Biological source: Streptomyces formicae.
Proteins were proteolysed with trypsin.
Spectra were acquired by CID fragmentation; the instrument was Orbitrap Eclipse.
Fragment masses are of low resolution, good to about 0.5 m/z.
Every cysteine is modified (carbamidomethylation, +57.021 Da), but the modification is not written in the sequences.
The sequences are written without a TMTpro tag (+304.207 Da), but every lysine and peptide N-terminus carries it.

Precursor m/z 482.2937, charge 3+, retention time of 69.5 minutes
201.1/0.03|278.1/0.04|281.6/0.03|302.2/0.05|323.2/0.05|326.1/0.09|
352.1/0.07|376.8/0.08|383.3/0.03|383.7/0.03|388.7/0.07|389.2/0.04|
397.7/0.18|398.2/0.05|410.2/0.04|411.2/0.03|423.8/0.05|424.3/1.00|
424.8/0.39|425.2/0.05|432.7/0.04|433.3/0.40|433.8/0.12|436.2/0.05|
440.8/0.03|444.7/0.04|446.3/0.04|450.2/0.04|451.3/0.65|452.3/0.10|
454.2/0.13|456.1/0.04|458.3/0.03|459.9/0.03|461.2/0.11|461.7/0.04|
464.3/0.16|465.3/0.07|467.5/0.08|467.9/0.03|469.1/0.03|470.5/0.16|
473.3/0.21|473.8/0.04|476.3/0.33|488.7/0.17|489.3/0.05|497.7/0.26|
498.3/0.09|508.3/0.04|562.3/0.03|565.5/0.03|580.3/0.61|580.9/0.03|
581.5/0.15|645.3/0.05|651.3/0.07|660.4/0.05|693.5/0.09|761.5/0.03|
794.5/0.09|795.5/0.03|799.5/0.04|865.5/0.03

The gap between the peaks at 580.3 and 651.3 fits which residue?
Gap: 71.0 | Match: alanine (A) | Residue mass: 71.0

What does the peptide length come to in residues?
Residue count: 8.

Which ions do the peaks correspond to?
451.3 (y1 +K), 580.3 (y2 +E), 651.3 (y3 +A), 326.1 (y3++), 376.8 (y4++ +T), 440.8 (y6++ +GA), 565.5 (b2 +FL), 693.5 (b4 +GA), 794.5 (b5 +T), 397.7 (b5++), 865.5 (b6 +A), 562.3 (y2-H2O), 424.3 (a1), 433.3 (b6++ or y1-H2O), 497.7 (b7++ or y7++), 476.3 (precursor-H2O+++), 795.5 (b5 iso1)

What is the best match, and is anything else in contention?
FLGATAEK
Match confidence: 0.99

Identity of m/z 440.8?
Assignment for m/z 440.8: y6++, i.e. the last 6 residues (GATAEK), charge 2+.

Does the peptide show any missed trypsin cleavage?
Count: 0.

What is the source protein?
Universal stress protein (KY5_4324c, A0A291QCJ1), residues 116 to 123.